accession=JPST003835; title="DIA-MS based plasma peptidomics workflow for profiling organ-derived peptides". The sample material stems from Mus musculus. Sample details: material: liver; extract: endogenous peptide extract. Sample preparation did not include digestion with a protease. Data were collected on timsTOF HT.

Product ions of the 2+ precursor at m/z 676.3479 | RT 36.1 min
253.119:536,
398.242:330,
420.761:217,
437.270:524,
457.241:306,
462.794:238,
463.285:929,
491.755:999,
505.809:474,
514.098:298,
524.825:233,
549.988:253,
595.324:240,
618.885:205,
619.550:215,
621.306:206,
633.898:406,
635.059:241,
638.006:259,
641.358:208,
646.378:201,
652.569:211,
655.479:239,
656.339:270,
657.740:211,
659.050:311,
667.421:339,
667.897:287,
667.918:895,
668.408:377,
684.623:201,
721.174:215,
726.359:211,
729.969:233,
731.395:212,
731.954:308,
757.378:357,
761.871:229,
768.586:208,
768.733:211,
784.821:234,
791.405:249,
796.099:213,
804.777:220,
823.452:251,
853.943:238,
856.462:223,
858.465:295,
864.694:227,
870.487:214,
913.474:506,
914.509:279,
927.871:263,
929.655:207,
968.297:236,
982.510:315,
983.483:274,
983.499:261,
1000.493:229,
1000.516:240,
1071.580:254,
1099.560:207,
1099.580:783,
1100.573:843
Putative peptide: (ac)-AGSRLETVGSVFS 99%
Modified residues: acetylation on the N-terminus | Molecular formula: C58H94N16O21 | Error: +2.4 ppm | Matched intensity: 25% | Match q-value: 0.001 | Protein's organism: Mus musculus | Measured neutral mass: 1350.681 Da | Residues whose order the peaks leave open: A1-E6, F12-S13
Ions assigned: 253.12 y(2) | 656.34 b(6) | 757.38 b(7) | 856.46 b(8) | 913.47 b(9) | 457.24 b(9)(2+) | 1000.52 b(10) | 1099.58 b(11) | 982.51 b(10)-H2O | 983.48 b(10)-NH3 | 491.76 b(10)-H2O(2+) | 1071.58 a(11)